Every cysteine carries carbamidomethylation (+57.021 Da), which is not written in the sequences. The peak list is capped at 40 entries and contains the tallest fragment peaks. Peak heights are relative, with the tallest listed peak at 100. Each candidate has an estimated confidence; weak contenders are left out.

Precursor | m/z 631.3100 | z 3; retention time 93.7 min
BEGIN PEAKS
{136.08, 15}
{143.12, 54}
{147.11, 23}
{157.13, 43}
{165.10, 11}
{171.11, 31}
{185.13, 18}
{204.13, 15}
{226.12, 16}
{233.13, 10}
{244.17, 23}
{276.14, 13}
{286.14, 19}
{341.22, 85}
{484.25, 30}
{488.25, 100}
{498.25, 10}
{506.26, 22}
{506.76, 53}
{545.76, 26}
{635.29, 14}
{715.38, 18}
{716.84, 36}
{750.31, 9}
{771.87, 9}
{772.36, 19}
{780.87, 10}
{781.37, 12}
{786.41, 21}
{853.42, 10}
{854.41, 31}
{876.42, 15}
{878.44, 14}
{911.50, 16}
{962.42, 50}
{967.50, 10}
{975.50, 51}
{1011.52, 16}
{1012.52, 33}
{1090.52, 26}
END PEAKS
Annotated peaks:
y1	147.11
y2	204.13
y8	962.42
y9	1090.52
y9^2+	545.76
y12^2+	716.84
y13^2+	780.87
y14^2+	854.41
b2	185.13
y13-18^2+	771.87
y13-17^2+	772.36
a2	157.13
y13^2+ iso1	781.37
Assignment: ALFQDVQKPSQDEW[+15.9949]GK
How sure: 35%

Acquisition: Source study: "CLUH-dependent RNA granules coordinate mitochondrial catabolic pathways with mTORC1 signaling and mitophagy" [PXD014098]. Biological source: Mus musculus. Conditions of this sample: material: primary hepatocytes; genotype: liver-specific Cluh knockout. Protein digestion was performed with trypsin. These are HCD spectra acquired on Q Exactive.